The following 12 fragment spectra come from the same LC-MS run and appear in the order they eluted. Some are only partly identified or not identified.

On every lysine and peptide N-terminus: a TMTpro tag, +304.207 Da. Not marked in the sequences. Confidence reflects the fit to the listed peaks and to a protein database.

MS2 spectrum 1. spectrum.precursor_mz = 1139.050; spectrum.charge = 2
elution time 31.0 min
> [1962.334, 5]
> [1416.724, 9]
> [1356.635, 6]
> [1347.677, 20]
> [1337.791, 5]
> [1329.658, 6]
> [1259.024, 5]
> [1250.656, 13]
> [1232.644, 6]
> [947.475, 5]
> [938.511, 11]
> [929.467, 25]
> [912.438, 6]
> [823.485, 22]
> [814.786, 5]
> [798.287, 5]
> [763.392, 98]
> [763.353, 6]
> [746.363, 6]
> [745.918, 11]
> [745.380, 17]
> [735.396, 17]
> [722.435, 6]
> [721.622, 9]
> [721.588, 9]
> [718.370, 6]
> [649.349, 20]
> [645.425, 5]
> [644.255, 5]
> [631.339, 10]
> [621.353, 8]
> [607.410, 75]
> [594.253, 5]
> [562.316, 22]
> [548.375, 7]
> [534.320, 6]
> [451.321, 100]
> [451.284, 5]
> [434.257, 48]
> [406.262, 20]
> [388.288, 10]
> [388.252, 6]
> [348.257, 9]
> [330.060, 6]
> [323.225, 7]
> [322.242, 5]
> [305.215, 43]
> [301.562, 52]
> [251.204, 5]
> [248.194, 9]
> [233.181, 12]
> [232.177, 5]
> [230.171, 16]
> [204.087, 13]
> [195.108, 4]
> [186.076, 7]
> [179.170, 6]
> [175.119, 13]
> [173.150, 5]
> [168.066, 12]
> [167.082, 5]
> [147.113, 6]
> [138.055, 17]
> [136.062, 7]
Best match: EQSNPS(+79.97)PSQDTDGVK
Chance of being right: 95%
Other candidates: EQSNPSPS(+79.97)QDTDGVK (confidence 5%)
The peaks do not settle the modification site.
Modifications: phosphorylation on S6
Calculated mass: 2276.0819 Da
Intensity explained: 62%
From protein: Signal-induced proliferation-associated 1-like protein 3 (Sipa1l3, G3X9J0)
Precursor neutral mass: 2276.085 Da
Fragment annotation, assuming the first:
- 451.32: y1
- 763.39: b4
- 607.41: y3
- 434.26: b1
- 305.22: intact tag
- 929.47: b6-H3PO4
- 562.32: b2
- 823.49: y5
- 649.35: b3
- 406.26: a1
- 735.40: a4
- 745.38: b4-H2O
- 1250.66: y9
- 938.51: y6
- 631.34: b3-H2O
- 1416.72: y11-H3PO4
- 621.35: a3
- 1356.64: b10-H3PO4
- 746.36: b4-NH3
- 534.32: a2
- 1232.64: y9-H2O
- 722.44: y4
- 644.26: int PSQDTD

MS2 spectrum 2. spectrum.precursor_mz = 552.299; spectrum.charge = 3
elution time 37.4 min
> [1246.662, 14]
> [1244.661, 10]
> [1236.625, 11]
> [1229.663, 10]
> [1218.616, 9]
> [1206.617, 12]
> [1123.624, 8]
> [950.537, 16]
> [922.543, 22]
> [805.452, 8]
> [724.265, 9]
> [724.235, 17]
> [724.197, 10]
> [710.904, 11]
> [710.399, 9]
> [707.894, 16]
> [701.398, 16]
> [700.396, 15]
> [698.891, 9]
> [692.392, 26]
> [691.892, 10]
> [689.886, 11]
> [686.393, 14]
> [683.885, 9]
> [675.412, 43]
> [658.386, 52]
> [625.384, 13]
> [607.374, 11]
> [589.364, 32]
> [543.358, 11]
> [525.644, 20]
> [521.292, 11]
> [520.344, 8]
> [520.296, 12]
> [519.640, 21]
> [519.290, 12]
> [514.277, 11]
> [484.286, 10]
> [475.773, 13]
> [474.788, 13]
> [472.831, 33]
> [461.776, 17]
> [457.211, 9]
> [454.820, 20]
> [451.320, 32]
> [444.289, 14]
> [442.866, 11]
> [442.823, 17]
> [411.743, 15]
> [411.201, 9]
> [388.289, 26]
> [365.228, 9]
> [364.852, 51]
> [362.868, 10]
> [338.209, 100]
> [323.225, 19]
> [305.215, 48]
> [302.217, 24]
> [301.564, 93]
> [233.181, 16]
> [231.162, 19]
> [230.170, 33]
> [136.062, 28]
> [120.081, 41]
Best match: RVDFQSS(+79.97)K
Chance of being right: 95%
Modifications: phosphorylation on S7
Calculated mass: 1653.8737 Da
Intensity explained: 37%
From protein: Transcription factor HIVEP2 (Hivep2, Q3UHF7)
Precursor neutral mass: 1653.875 Da
Fragment annotation:
- 338.21: b3^2+
- 658.39: b3-NH3
- 305.22: intact tag
- 675.41: b3
- 120.08: immonium F
- 451.32: y1
- 922.54: a5
- 519.64: prec-H3PO4^3+
- 231.16: b1^2+
- 950.54: b5
- 411.74: b4^2+
- 475.77: b5^2+
- 519.29: b6^2+
- 543.36: b2-NH3
- 607.37: y3-H3PO4
- 520.34: y2-H3PO4
- 805.45: b4-NH3

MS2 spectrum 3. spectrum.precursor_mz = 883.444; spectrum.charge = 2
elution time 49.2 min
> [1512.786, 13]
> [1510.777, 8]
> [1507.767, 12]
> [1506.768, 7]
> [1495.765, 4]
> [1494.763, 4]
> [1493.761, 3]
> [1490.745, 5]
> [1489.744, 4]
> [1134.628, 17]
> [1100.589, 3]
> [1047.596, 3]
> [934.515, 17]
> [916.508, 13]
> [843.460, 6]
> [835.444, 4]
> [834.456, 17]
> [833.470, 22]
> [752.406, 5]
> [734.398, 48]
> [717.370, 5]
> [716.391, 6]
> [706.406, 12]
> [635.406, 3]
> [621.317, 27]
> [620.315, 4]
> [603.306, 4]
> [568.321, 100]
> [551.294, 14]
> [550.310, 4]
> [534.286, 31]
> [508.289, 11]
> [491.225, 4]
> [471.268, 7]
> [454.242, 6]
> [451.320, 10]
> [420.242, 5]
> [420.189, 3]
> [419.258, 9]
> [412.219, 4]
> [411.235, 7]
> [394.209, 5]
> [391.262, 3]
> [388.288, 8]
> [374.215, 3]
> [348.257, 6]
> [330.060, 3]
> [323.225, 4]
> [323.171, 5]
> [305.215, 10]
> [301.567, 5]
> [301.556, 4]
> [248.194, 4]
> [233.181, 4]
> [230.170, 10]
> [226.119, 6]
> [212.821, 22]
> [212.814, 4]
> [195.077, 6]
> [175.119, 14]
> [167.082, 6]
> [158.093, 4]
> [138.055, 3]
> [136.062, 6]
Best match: NDSIVT(+79.97)PSPPQAR
Chance of being right: 90%
Other candidates: NDSIVTPS(+79.97)PPQAR (confidence 5%)
The peaks do not settle the modification site.
Modifications: phosphorylation on T6
Calculated mass: 1764.8732 Da
Intensity explained: 66%
From protein: Mitochondrial fission factor (Mff, Q6PCP5)
Precursor neutral mass: 1764.873 Da
Fragment annotation, assuming the first:
- 568.32: y5
- 734.40: b4
- 534.29: b2
- 621.32: b3
- 833.47: b5
- 834.46: prec-H3PO4^2+
- 934.52: y9-H3PO4
- 1134.63: y11-H3PO4
- 551.29: y5-NH3
- 175.12: y1
- 916.51: b6-H3PO4
- 706.41: a4
- 305.22: intact tag
- 419.26: b1
- 471.27: y4
- 226.12: int PQ
- 716.39: b4-H2O
- 454.24: y4-NH3
- 394.21: int PPQA
- 717.37: b4-NH3
- 323.17: int PPQ
- 752.41: y7
- 158.09: y1-NH3
- 603.31: b3-H2O
- 835.44: y8-H3PO4
- 491.23: int IVT(+79.97)P
- 1047.60: y10-H3PO4
- 374.22: y3
- 1100.59: b8-H3PO4
- 391.26: a1

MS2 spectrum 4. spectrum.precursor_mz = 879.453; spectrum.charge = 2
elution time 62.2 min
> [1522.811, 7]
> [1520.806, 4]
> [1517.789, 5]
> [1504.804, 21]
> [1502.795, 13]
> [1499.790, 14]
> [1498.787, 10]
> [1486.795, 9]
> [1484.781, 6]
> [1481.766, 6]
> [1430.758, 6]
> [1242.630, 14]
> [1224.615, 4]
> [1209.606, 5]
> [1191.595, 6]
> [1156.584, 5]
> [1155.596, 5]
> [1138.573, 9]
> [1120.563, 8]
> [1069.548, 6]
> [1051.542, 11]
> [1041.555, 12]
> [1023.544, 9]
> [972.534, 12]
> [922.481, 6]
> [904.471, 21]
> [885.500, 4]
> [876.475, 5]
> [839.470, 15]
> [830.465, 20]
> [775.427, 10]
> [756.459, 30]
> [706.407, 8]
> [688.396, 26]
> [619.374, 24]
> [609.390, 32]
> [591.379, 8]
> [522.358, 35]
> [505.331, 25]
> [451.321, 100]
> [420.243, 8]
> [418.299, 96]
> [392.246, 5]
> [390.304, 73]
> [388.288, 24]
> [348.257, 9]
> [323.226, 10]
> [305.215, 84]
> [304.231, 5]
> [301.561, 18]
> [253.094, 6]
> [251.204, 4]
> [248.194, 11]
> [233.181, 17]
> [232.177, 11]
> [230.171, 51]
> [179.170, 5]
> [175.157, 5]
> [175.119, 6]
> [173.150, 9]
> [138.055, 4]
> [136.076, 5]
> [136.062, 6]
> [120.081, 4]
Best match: ISNS(+79.97)SEFSAK
Chance of being right: 50%
Other candidates: ISNSS(+79.97)EFSAK (confidence 50%)
The peaks do not settle the modification site.
From protein: Pleckstrin and Sec7 domain containing 3 (Psd3, Q8C0E9)
Precursor neutral mass: 1756.891 Da
Fragment annotation, assuming the first:
- 451.32: y1
- 418.30: b1
- 305.22: intact tag
- 390.30: a1
- 522.36: y2
- 609.39: y3
- 756.46: y4
- 688.40: b4-H3PO4
- 505.33: b2
- 619.37: b3
- 904.47: b6-H3PO4
- 830.47: prec-H3PO4^2+
- 1242.63: y9-H3PO4
- 972.53: y6
- 1041.56: y7-H3PO4
- 1051.54: b7-H3PO4
- 775.43: b5-H3PO4
- 1138.57: b8-H3PO4
- 591.38: a3
- 1209.61: b9-H3PO4
- 1155.60: y8-H3PO4
- 885.50: y5
- 120.08: immonium F

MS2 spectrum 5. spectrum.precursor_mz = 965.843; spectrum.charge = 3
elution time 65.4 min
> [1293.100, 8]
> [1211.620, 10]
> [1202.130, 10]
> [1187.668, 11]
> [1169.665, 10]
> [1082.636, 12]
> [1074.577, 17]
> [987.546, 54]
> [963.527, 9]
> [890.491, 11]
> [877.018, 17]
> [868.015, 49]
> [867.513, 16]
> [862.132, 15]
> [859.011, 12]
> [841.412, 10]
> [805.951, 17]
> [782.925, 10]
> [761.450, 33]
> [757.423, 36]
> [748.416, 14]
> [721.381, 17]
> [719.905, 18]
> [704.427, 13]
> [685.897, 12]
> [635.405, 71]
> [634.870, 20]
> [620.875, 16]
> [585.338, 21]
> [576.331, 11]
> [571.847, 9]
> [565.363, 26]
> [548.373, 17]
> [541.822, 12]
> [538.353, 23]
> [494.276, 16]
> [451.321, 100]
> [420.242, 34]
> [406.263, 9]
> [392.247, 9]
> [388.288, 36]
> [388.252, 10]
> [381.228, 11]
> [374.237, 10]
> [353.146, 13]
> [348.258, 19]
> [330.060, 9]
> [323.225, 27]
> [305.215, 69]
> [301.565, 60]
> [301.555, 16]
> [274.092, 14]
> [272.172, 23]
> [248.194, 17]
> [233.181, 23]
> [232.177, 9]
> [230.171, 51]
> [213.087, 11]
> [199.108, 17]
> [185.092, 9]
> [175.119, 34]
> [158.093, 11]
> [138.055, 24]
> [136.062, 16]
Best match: DKTESVTSGPLSPEGS(+79.97)PSK
Chance of being right: 99%
Modifications: phosphorylation on S16
Calculated mass: 2894.5096 Da
Intensity explained: 48%
From protein: Beta-adducin (Add2, Q9QYB8)
Precursor neutral mass: 2894.507 Da
Fragment annotation:
- 451.32: y1
- 635.41: y3
- 305.22: intact tag
- 987.55: y7-H3PO4
- 757.42: b9^2+
- 420.24: b1
- 761.45: y5-H3PO4
- 538.35: y2
- 585.34: b5^2+
- 634.87: b6^2+
- 719.91: b8-H2O^2+
- 805.95: b10^2+
- 1074.58: y8-H3PO4
- 494.28: y7-H3PO4^2+
- 748.42: b9-H2O^2+
- 704.43: y4-H3PO4
- 1082.64: b4
- 541.82: b4^2+
- 1187.67: y9-H3PO4
- 381.23: y5-H3PO4^2+
- 576.33: b5-H2O^2+
- 890.49: y6-H3PO4
- 841.41: y5-H2O
- 1169.67: b5
- 185.09: int SP
- 392.25: a1

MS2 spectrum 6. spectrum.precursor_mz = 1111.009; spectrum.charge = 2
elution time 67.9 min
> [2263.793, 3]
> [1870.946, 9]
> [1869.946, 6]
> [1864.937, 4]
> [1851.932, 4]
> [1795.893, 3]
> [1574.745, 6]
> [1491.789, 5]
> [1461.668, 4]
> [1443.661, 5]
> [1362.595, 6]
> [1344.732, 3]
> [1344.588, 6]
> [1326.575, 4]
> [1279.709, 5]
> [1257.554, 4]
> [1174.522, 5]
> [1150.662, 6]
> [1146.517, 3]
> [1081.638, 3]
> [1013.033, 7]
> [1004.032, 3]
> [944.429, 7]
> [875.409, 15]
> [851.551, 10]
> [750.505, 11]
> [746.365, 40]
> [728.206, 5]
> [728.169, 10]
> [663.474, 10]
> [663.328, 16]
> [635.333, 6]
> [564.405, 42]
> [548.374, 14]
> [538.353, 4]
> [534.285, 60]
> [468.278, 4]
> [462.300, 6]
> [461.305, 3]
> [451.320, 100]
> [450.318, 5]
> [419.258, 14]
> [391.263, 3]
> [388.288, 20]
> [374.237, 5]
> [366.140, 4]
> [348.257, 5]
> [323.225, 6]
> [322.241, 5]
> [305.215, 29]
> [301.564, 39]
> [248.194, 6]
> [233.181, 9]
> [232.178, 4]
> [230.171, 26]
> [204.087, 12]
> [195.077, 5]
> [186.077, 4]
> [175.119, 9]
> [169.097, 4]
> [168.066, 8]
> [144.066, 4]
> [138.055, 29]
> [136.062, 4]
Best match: NDET(+79.97)ES(+79.97)TETSVLK
Chance of being right: 90%
Other candidates: NDET(+79.97)EST(+79.97)ETSVLK (confidence 10%)
The peaks do not settle the modification site.
Modifications: phosphorylation on T4 and phosphorylation on S6
Calculated mass: 2220.0097 Da
Intensity explained: 51%
From protein: Ankyrin-2 (Ank2, Q8C8R3)
Precursor neutral mass: 2220.003 Da
Fragment annotation, assuming the first:
- 451.32: y1
- 534.29: b2
- 564.41: y2
- 746.37: b4-H3PO4
- 305.22: intact tag
- 663.33: b3
- 875.41: b5-H3PO4
- 419.26: b1
- 750.51: y4
- 851.55: y5
- 663.47: y3
- 635.33: a3
- 1150.66: y8-H3PO4
- 1279.71: y9-H3PO4
- 1081.64: y7
- 391.26: a1

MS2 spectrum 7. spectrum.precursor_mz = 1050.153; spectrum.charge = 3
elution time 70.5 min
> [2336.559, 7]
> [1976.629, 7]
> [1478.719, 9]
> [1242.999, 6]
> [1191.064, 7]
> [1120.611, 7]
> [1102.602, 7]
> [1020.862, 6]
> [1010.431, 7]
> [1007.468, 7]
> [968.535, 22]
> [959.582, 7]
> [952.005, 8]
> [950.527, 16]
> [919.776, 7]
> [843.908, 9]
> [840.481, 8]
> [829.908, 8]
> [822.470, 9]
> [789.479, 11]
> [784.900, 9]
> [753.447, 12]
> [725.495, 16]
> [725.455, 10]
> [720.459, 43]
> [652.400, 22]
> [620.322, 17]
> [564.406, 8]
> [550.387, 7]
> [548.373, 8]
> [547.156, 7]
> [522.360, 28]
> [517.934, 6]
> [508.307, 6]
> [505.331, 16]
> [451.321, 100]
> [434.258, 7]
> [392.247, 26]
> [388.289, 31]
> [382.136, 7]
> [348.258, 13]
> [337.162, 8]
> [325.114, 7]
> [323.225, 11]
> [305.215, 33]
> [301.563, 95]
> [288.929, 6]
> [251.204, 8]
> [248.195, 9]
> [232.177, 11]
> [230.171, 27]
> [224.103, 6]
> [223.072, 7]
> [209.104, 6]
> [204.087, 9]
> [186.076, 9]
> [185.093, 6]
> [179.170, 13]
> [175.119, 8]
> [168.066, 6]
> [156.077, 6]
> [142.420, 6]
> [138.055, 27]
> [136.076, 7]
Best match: SLFTSQS(+79.97)SGEGEAHQTTES(+79.97)PTAK
Chance of being right: 55%
Other candidates: SLFTSQSS(+79.97)GEGEAHQTTES(+79.97)PTAK (confidence 35%)
The peaks do not settle the modification site.
From protein: Inactive tyrosine-protein kinase PEAK1 (Peak1, Q69Z38)
Precursor neutral mass: 3147.437 Da
Fragment annotation, assuming the first:
- 451.32: y1
- 720.46: y4
- 305.22: intact tag
- 522.36: y2
- 392.25: b1
- 968.54: b6
- 652.40: b3
- 505.33: b2
- 950.53: b6-H2O
- 753.45: b4
- 789.48: y5-H3PO4
- 725.46: a4
- 822.47: b5-H2O
- 840.48: b5
- 337.16: int AHQ
- 1120.61: y8-H3PO4
- 1007.47: y16^2+

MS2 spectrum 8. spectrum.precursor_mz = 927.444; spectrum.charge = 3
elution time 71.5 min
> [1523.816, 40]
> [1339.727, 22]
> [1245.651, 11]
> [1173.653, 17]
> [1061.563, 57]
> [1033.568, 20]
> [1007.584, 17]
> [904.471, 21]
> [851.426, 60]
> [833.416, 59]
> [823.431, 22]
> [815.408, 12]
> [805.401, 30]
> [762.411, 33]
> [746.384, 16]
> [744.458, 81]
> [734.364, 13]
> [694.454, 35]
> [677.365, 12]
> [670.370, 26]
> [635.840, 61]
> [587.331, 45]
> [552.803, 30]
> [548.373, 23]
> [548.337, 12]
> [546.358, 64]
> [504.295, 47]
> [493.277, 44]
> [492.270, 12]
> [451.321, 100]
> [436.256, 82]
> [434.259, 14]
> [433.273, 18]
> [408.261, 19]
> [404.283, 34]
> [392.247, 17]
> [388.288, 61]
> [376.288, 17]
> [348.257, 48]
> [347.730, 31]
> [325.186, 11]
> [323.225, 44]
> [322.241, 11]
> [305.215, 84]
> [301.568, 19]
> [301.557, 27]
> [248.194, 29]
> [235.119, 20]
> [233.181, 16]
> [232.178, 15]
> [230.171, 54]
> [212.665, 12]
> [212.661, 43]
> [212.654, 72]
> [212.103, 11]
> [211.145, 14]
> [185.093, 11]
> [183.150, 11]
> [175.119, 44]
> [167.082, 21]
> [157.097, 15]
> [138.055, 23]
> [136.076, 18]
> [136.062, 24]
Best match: MGPSSSPIPSPS(+79.97)PS(+79.97)PTDSKR
Chance of being right: 90%
Other candidates: MGPSSSPIPS(+79.97)PSPS(+79.97)PTDSKR (confidence 5%)
The peaks do not settle the modification site.
Modifications: phosphorylation on S12 and phosphorylation on S14
Calculated mass: 2779.3150 Da
Intensity explained: 36%
From protein: Protein kinase C gamma type (Prkcg, P63318)
Precursor neutral mass: 2779.310 Da
Fragment annotation, assuming the first:
- 305.22: intact tag
- 436.26: b1
- 851.43: b6
- 833.42: b6-H2O
- 1061.56: b8
- 504.30: y6^2+
- 587.33: y8-H3PO4^2+
- 493.28: b2
- 175.12: y1
- 694.45: y3
- 347.73: y3^2+
- 823.43: a6
- 1033.57: a8
- 408.26: a1
- 1173.65: y8-H3PO4
- 1007.58: y6
- 746.38: b5-H2O
- 677.37: b4
- 1245.65: b10

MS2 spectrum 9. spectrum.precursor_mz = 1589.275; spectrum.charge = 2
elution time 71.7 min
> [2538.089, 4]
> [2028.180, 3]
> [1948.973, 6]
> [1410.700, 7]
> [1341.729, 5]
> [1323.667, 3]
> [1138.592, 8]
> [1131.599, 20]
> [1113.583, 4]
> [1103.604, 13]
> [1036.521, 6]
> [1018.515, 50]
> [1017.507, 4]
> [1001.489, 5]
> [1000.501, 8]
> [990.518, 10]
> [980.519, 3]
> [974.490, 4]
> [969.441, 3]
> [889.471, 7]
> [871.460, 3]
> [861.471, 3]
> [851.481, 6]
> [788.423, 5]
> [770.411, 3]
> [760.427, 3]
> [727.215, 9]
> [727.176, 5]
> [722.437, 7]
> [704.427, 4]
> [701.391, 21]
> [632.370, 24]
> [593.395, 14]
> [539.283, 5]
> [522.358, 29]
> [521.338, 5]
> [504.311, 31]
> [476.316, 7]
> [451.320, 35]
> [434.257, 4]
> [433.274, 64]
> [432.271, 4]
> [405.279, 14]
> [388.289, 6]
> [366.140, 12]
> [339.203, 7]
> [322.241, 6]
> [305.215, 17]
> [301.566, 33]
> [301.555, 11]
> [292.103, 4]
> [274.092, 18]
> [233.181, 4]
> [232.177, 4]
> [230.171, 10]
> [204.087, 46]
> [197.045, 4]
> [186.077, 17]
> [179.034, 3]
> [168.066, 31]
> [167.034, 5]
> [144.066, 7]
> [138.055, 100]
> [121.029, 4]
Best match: QAQS(+79.97)STEIPLQAESGQGTEEEAAK
Chance of being right: 80%
Other candidates: QAQSS(+79.97)TEIPLQAESGQGTEEEAAK (confidence 15%); QAQSST(+79.97)EIPLQAESGQGTEEEAAK (confidence 5%)
The peaks do not settle the modification site.
From protein: A-kinase anchor protein 12 (Akap12, Q9WTQ5)
Precursor neutral mass: 3176.535 Da
Fragment annotation, assuming the first:
- 433.27: b1
- 1018.52: b7-H3PO4
- 451.32: y1
- 504.31: b2
- 522.36: y2
- 632.37: b3
- 701.39: b4-H3PO4
- 1131.60: b8-H3PO4
- 305.22: intact tag
- 593.40: y3
- 405.28: a1
- 1138.59: y8
- 722.44: y4
- 889.47: b6-H3PO4
- 1410.70: y11
- 339.20: int PLQ
- 476.32: a2
- 851.48: y5
- 1948.97: y16
- 539.28: int PLQAE
- 788.42: b5-H3PO4
- 1341.73: b10-H3PO4
- 704.43: y4-H2O
- 969.44: b6-H2O
- 1323.67: y10
- 980.52: y6

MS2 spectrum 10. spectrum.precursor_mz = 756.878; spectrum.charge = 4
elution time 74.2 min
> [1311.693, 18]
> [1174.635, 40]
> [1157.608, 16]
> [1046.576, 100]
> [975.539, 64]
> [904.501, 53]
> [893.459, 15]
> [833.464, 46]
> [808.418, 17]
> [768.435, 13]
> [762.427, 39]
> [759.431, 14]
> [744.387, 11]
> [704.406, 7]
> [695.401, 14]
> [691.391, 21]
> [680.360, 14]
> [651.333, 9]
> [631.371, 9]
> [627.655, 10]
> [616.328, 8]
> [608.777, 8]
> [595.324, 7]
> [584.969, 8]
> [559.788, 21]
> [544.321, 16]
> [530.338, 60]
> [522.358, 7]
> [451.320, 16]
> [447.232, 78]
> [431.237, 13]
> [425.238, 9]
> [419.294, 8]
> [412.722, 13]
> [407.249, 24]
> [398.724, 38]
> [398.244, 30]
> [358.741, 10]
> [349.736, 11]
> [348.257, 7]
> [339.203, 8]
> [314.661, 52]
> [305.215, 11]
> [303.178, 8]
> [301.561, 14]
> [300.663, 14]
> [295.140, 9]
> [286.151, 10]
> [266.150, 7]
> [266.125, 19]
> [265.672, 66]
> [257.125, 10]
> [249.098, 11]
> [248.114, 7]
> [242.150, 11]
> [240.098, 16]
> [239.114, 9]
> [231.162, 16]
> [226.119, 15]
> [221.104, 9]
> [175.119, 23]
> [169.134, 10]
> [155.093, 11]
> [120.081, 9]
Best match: RS(+79.97)PVS(+79.97)PQLQQQHQAAAAAFLQQR
Chance of being right: 99%
Modifications: phosphorylation on S2 and phosphorylation on S5
Calculated mass: 3023.4817 Da
Intensity explained: 72%
From protein: Cytoplasmic polyadenylation element-binding protein 2 (Cpeb2, Q812E0)
Precursor neutral mass: 3023.483 Da
Fragment annotation:
- 1046.58: y10
- 447.23: b5-H3PO4^2+
- 265.67: b2-H3PO4^2+
- 975.54: y9
- 530.34: b2-H3PO4
- 904.50: y8
- 314.66: b2^2+
- 833.46: y7
- 1174.64: y11
- 762.43: y6
- 175.12: y1
- 559.79: b7-H3PO4^2+
- 691.39: y5
- 266.13: int QH
- 1311.69: y12
- 808.42: b11-H3PO4^2+
- 231.16: b1^2+
- 1157.61: y11-NH3
- 544.32: y4
- 893.46: b5-H3PO4
- 226.12: int PQ
- 680.36: b9-H3PO4^2+
- 431.24: y3
- 412.72: b4^2+
- 744.39: b10-H3PO4^2+
- 305.22: intact tag
- 242.15: int QL
- 286.15: y2-NH3
- 257.13: int QQ
- 120.08: immonium F
- 616.33: b8-H3PO4^2+
- 303.18: y2
- 339.20: int PQL
- 608.78: b7^2+
- 595.32: int PQLQQ

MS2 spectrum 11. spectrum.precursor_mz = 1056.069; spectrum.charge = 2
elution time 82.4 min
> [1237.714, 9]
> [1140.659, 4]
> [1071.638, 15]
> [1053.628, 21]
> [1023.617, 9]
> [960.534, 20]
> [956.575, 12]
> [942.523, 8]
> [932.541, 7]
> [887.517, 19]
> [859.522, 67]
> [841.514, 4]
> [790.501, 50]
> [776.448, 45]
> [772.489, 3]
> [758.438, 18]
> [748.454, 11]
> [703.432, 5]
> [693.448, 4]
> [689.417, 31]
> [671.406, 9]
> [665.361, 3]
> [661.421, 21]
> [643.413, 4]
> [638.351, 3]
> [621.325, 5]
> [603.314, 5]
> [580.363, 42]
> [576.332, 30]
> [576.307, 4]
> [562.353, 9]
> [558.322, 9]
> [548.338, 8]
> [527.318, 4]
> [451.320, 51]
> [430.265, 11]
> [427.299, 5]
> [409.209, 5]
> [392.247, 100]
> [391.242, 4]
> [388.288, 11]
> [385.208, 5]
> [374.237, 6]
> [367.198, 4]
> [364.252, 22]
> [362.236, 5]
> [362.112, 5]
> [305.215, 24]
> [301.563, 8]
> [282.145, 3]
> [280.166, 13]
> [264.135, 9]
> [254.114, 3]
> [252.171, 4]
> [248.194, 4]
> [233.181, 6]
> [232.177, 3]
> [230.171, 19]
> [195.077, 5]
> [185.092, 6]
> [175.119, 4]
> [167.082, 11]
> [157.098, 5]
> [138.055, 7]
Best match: SPSLSPSPPS(+79.97)PIEK
Chance of being right: 99%
Modifications: phosphorylation on S10
Calculated mass: 2110.1208 Da
Intensity explained: 78%
From protein: Microtubule-associated protein 1B (Map1b, P14873)
Precursor neutral mass: 2110.123 Da
Fragment annotation:
- 392.25: b1
- 859.52: y5-H3PO4
- 451.32: y1
- 790.50: y4
- 776.45: b5
- 580.36: y2
- 689.42: b4
- 576.33: b3
- 305.22: intact tag
- 364.25: a1
- 1053.63: y7-H3PO4
- 661.42: a4
- 960.53: b7
- 758.44: b5-H2O
- 956.58: y6-H3PO4
- 748.45: a5
- 167.08: int PS-H2O
- 264.14: int PSP-H2O
- 671.41: b4-H2O
- 1237.71: y9-H3PO4
- 562.35: y2-H2O
- 558.32: b3-H2O
- 942.52: b7-H2O
- 548.34: a3
- 932.54: a7
- 185.09: int PS
- 385.21: int PSLS
- 362.11: int PPS(+79.97)
- 157.10: int PS-CO
- 527.32: y7-H3PO4^2+
- 693.45: y3
- 1140.66: y8-H3PO4
- 576.31: y7^2+
- 282.15: int PSP
- 772.49: y4-H2O

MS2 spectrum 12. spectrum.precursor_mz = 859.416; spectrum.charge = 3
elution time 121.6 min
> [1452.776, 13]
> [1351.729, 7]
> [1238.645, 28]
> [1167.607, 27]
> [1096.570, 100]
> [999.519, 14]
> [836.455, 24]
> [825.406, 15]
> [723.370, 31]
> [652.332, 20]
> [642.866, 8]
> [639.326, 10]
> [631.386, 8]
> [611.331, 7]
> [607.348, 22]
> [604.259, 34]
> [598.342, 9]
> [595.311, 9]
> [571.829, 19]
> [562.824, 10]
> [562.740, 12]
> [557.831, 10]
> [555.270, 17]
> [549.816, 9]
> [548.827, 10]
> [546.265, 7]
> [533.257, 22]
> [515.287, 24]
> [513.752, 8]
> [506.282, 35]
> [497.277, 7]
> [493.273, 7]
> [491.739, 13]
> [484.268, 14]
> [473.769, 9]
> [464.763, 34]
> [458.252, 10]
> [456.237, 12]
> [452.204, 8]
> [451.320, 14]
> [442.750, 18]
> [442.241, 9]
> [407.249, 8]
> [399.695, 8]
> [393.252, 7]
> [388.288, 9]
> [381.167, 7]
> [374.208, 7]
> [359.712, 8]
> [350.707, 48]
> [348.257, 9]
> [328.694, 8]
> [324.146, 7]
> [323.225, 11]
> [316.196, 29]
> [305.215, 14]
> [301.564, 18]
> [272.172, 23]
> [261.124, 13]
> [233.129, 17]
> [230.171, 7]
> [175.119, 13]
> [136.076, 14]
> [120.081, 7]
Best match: RTS(+79.97)S(+79.97)LDTLAAPYLAGHWPR
Chance of being right: 75%
Other candidates: RT(+79.97)SS(+79.97)LDTLAAPYLAGHWPR (confidence 25%)
The peaks do not settle the modification site.
From protein: Protein FAM117B (Fam117b, Q3U3E2)
Precursor neutral mass: 2575.226 Da
Fragment annotation, assuming the first:
- 1096.57: y9
- 604.26: b7-H2O^2+
- 723.37: y6
- 316.20: b3-H3PO4^2+
- 1238.65: y11
- 1167.61: y10
- 836.46: y7
- 272.17: y2
- 652.33: y5
- 233.13: int PY-CO
- 136.08: immonium Y
- 305.22: intact tag
- 999.52: y8
- 1452.78: y13
- 261.12: int PY
- 175.12: y1
- 456.24: b5-H3PO4^2+
- 562.74: b6^2+
- 639.33: int PYLAGH
- 458.25: y3
- 595.31: y4
- 452.20: int AGHW
- 513.75: b6-H3PO4^2+
- 399.70: b4-H3PO4^2+
- 631.39: b3-H3PO4
- 381.17: int GHW
- 1351.73: y12
- 324.15: int HW
- 374.21: int PYL

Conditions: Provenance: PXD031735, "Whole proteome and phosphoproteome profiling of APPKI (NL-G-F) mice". The sample derives from Mus musculus. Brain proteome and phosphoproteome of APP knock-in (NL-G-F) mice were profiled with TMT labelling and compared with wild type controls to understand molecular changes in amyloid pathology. Conditions of this sample: material: brain. For digestion, trypsin was used. Run on Q Exactive HF, fragmented with HCD.